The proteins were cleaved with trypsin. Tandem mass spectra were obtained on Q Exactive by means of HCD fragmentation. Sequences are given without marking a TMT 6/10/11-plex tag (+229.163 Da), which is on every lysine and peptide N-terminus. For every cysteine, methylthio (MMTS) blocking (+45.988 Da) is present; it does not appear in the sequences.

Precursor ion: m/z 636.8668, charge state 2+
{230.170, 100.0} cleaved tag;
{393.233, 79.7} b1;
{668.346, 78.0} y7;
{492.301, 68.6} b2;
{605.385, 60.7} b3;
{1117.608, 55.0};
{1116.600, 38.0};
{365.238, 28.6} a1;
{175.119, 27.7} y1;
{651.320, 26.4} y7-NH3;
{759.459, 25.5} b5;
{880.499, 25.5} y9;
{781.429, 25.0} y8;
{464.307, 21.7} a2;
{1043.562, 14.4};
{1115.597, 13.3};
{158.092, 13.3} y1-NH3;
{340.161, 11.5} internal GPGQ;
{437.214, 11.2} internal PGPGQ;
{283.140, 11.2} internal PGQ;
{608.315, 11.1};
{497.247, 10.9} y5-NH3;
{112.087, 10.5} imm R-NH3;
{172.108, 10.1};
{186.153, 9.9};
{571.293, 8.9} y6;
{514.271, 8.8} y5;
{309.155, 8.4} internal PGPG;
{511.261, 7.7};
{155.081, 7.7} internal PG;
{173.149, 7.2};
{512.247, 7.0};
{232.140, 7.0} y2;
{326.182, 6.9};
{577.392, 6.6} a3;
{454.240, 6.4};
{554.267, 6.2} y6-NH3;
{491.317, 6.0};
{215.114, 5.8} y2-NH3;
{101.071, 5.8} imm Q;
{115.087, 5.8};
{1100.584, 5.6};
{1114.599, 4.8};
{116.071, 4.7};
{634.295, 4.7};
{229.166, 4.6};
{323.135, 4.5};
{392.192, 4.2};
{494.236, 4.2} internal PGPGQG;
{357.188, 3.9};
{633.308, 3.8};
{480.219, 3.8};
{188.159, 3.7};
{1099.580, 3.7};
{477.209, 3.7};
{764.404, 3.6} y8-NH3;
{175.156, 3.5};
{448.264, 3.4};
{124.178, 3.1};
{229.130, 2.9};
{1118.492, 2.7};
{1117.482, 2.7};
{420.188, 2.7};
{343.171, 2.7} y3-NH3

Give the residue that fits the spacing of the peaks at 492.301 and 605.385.
Gap: 113.084 | Match: leucine or isoleucine (L/I) | Residue mass: 113.084

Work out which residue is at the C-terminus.
R = arginine.

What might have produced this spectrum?
YVLPGPGQGR (confident)

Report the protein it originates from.
Xin actin binding repeat containing 1 (XIRP1, G1U037), residues 666 to 675.

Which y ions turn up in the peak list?
y1, y2, y5, y6, y7, y8 and y9.

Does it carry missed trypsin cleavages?
No missed cleavages.

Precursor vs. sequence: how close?
The computed m/z is 636.8667; the error is therefore +0.1 ppm.